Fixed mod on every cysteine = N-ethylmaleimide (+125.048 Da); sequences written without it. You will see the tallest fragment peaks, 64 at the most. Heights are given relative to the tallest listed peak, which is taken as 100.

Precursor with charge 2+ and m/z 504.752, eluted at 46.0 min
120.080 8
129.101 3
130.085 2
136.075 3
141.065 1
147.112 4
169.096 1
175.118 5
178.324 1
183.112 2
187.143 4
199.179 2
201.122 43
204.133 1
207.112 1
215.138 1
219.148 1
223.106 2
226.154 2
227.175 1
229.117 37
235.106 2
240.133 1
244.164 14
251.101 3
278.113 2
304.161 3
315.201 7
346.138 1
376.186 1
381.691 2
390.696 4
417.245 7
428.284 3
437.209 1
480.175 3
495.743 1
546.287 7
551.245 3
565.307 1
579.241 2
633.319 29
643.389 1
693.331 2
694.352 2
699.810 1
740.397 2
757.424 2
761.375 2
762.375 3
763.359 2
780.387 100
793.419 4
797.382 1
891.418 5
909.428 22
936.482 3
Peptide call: VEFSELER [0.99]
Calculated mass: 1007.4924 Da; Intensity explained: 75%; Bond coverage: 7 of 7; Neutral mass: 1007.489 Da
Interpreted peaks: 780.387 -> y6, 201.122 -> a2, 229.117 -> b2, 633.319 -> y5, 909.428 -> y7, 120.080 -> imm. F, 417.245 -> y3, 546.287 -> y4, 175.118 -> y1, 891.418 -> y7-18, 390.696 -> y6^2, 304.161 -> y2, 762.375 -> y6-18, 381.691 -> y6-18^2, 235.106 -> int. FS, 763.359 -> y6-17, 376.186 -> b3, 495.743 -> p-18^2, 207.112 -> int. FS-28

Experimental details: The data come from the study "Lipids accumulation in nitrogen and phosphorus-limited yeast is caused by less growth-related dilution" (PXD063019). The study's record names Yarrowia lipolytica and Rhodotorula toruloides. Sample details: strain: IFO0880; material: cells; method: label-free data-dependent acquisition, Orbitrap Fusion Lumos. The enzyme used for digestion was trypsin. Fragmentation mode: HCD.